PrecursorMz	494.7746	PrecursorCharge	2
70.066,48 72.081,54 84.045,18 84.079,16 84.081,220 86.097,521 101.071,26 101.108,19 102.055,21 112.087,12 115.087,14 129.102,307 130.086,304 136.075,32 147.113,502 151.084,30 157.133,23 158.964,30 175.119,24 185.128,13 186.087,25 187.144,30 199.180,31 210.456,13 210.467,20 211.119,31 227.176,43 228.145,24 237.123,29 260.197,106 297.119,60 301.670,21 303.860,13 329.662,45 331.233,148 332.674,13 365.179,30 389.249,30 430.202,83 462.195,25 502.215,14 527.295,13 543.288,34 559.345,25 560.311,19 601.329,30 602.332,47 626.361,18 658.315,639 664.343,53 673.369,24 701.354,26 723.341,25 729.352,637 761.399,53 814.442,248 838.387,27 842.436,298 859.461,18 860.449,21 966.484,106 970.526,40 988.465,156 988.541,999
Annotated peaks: imm(K-NH3) (84.081), imm(L/I) (86.097), imm(K) (101.108), imm(R-NH3) (112.087), y1-H2O (129.102), y1-NH3 (130.086), y1 (147.113), int AL-CO (157.133), int AL (185.128), b2-NH3 (211.119), b2 (228.145), y2 (260.197), b6^2+ (329.662), y3 (331.233), b7^2+ (365.179), b4 (430.202), b5 (543.288), y5 (559.345), b6 (658.315), a7 (701.354), b7 (729.352), y7 (761.399), a8 (814.442), b8 (842.436), prec (988.541)
ID: ARSDLDALK
Confidence: high, 99%
Also possible: none close
Mods: none; Formula: C41H73N13O15; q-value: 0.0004; From protein: Uncharacterized protein (NVIE_017410, A0A060HKK3); Protein positions: 95-103; Protein's organism: Nitrososphaera viennensis; Order not fixed by the main ion series: A1-R2, S3-D4

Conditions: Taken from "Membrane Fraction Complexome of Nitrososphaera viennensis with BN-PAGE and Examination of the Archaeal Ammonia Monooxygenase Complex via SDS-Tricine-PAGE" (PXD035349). The biological source of the sample is Nitrososphaera viennensis EN76. Recorded for this sample: strain: EN76; material: membrane fraction; medium: freshwater medium with ammonium chloride and pyruvate; setting: continuous bioreactor culture; extract: n-dodecyl-beta-D-maltoside solubilised membrane proteins, gel bands. Digestion enzyme: trypsin. Data acquired on Q Exactive HF. Where isotope peaks gave a fragment's charge, it was converted to its singly charged m/z.